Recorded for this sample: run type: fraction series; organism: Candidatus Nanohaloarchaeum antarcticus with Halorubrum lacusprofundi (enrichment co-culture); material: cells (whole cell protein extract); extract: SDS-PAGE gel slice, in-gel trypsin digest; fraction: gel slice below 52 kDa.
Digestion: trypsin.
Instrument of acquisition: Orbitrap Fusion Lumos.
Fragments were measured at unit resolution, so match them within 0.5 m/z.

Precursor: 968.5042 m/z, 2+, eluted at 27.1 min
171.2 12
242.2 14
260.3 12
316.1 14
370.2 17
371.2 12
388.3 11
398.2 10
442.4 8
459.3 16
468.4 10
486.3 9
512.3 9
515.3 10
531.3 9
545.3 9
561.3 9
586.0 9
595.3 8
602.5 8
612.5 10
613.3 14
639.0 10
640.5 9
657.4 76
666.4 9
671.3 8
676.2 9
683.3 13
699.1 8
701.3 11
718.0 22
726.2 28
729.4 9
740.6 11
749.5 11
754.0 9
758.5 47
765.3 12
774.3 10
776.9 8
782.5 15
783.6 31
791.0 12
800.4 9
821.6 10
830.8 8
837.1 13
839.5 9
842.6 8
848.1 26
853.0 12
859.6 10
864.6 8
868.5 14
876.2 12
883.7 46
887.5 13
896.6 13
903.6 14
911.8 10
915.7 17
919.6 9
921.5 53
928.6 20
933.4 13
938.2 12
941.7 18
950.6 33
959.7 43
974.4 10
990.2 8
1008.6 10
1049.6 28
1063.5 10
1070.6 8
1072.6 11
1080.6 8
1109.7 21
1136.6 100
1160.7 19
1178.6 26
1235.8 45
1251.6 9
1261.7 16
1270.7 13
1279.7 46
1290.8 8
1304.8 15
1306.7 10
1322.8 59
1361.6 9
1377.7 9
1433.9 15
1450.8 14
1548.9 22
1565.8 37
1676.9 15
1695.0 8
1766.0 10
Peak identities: y10 at 1136.6; y6 at 657.4; y12 at 1322.8; y8 at 921.5; y7 at 758.5; y16^2 at 883.7; b12 at 1279.7; y11 at 1235.8; precursor-H2O^2 at 959.7; y14 at 1565.8; y14^2 at 783.6; y13^2 at 726.2; y9 at 1049.6; b11 at 1178.6; y15^2 at 848.1; b15 at 1548.9; y3-H2O at 370.2; y4 at 459.3; b12-H2O at 1261.7; b16 at 1676.9; y12-H2O at 1304.8; b8-H2O at 782.5; b3 or y2-H2O at 242.2; y13 at 1450.8; b7-H2O at 683.3; b9 at 887.5; b2 at 171.2; y2 at 260.3; b7 at 701.3; y3 at 388.3; y16 at 1766.0; b5 at 486.3; a12 at 1251.6; b12^2 or y6-NH3 at 640.5; b8 at 800.4; y15 at 1695.0
Match: AVAEDQSVSKYTPTAQLK
P(correct): 99%
Elemental formula: C84H138N22O30
Mass error: -0.6 ppm
Intensity explained: 57%
Bonds covered: 14 of 17
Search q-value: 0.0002
Residues whose order the peaks leave open: A1-V2, P13-T14, L17-K18